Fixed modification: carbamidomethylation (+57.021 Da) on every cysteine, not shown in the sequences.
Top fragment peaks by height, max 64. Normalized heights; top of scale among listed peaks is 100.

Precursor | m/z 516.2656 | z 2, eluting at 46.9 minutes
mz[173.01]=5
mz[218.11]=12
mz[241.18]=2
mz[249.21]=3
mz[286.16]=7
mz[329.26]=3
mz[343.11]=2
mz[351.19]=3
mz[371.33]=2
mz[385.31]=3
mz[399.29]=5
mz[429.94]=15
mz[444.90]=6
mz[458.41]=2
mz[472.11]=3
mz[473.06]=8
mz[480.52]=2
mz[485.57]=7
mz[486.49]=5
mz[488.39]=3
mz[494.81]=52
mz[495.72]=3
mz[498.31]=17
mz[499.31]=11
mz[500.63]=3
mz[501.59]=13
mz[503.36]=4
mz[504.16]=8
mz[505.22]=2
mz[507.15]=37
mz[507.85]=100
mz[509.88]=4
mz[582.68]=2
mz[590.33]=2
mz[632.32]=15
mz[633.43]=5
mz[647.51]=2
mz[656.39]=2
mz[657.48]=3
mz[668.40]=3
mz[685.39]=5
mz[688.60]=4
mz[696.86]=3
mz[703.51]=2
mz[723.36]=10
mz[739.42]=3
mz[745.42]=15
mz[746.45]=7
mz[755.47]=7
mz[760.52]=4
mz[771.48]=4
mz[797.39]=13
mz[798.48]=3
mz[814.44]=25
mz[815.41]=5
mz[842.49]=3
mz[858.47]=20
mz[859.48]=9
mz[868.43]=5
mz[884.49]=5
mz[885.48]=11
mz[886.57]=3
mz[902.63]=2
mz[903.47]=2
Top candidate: none found

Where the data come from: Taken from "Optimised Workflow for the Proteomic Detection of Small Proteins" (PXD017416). The analysed material came from Bacillus subtilis subsp. subtilis str. 168. Recorded for this sample: strain: 168 trp+; material: cells; extract: Lys-C digest; method: LTQ Orbitrap Elite, CID. Fragmentation technique: CID. Fragments were measured at unit resolution, so match them within 0.5 m/z.